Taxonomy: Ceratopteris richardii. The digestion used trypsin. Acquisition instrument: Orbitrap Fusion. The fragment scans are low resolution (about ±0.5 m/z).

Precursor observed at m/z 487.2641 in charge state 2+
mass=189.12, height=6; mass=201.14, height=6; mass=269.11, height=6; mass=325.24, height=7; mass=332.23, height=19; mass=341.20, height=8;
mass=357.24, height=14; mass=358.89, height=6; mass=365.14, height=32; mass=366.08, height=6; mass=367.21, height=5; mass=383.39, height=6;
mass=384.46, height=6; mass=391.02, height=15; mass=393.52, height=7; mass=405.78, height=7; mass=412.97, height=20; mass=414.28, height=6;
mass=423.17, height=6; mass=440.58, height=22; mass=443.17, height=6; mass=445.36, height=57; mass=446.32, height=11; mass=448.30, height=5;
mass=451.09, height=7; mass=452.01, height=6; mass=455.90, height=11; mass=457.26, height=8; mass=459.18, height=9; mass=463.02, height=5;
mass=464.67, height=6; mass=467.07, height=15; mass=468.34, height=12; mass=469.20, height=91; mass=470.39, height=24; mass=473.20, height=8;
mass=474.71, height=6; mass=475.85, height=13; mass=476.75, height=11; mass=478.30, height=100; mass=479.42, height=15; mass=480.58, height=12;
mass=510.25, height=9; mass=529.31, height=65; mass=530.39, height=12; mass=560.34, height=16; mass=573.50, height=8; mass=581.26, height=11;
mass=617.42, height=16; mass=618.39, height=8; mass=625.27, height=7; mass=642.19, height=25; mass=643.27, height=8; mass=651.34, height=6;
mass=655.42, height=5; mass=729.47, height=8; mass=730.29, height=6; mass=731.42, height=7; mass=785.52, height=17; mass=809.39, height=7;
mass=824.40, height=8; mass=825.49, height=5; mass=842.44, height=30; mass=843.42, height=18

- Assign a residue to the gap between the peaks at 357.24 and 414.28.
  The gap is 57.04, which matches glycine (G), residue mass 57.02.

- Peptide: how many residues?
  Peptide length = 10 residues.

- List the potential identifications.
  STPAGDLSLI
Estimated confidence: very strong, 99%
Next best: none

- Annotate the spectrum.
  {"189.12": "b2", "332.23": "y3", "357.24": "b4", "414.28": "b5", "445.36": "y4", "446.32": "y4 isotope", "478.30": "p-H2O++", "529.31": "b6", "530.39": "b6 isotope", "560.34": "y5", "617.42": "y6", "618.39": "y6 isotope", "729.47": "b8", "785.52": "y8", "824.40": "b9-H2O", "842.44": "b9", "843.42": "b9 isotope"}

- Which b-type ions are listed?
  b2, b4, b5, b6, b8 and b9.

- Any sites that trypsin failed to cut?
  Count: 0.